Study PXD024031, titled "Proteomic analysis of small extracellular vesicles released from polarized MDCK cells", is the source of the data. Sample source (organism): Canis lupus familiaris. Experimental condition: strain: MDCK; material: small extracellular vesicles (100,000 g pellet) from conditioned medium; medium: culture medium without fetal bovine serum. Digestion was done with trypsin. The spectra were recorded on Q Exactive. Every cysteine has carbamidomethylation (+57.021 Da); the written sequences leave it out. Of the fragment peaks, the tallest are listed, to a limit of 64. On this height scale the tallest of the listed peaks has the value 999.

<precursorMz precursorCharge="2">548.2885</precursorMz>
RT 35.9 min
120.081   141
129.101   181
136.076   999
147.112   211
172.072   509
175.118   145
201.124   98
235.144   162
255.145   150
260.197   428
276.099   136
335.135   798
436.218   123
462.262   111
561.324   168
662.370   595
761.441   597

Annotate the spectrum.
y1 +K = 147.112; y2 +I = 260.197; y5 +VSD = 561.324; y6 +T = 662.370; y7 +V = 761.441; b2 +NG = 172.072; b3 +Y = 335.135; y1-H2O = 129.101; int. VT = 201.124; immonium Y = 136.076

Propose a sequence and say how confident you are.
* NGYVTVSDIK (prob. 99%)

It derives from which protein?
Vacuolar-sorting protein SNF8 (A0A8C0RAD8), residues 190 to 199; number of other genes with the same peptide: 1.

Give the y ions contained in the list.
y1, y2, y5, y6 and y7.

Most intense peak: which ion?
The ion at m/z 136.076 is immonium Y, corresponding to the immonium ion of tyrosine.

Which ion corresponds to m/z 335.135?
Peak at m/z 335.135, assigned b3: the first 3 residues (NGY), charge 1+.